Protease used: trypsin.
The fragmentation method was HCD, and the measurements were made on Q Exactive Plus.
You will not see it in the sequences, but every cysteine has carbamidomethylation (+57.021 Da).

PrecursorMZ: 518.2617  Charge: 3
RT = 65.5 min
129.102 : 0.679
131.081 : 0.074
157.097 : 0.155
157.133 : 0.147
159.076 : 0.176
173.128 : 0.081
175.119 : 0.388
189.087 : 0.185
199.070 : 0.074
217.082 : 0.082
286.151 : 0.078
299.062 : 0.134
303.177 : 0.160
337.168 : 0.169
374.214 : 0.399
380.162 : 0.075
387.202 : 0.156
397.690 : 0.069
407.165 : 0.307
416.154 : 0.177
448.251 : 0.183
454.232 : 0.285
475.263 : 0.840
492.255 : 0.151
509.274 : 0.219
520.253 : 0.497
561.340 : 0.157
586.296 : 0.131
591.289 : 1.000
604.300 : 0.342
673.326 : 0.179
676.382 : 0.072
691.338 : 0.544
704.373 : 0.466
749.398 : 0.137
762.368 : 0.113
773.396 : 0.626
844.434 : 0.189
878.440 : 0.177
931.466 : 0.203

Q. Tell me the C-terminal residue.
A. That is arginine (R).

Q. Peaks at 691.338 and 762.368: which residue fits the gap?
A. The observed gap, 71.030, agrees with the residue mass of alanine (A), 71.037.

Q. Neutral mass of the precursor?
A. Mass (neutral) 1551.763 Da, computed as (m/z − 1.00728) × 3.

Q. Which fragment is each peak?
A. 175.12 -> y1, 303.18 -> y2, 374.21 -> y3, 475.26 -> y4, 604.30 -> y5, 691.34 -> y6, 762.37 -> y7, 407.17 -> b4, 520.25 -> b5, 591.29 -> b6, 704.37 -> b7, 286.15 -> y2-NH3, 586.30 -> y5-H2O, 673.33 -> y6-H2O, 337.17 -> y6-H2O^2, 773.40 -> b8-H2O, 387.20 -> b8-H2O^2, 844.43 -> b9-H2O, 931.47 -> b10-H2O, 492.26 -> a5, 676.38 -> a7, 131.08 -> int AS-CO, 159.08 -> int AS, 189.09 -> int SE-CO, 199.07 -> int SE-H2O, 217.08 -> int SE

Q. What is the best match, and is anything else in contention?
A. (-17.03)-QASHLALSASETAQR [99%]

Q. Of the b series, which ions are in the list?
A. b4, b5, b6 and b7.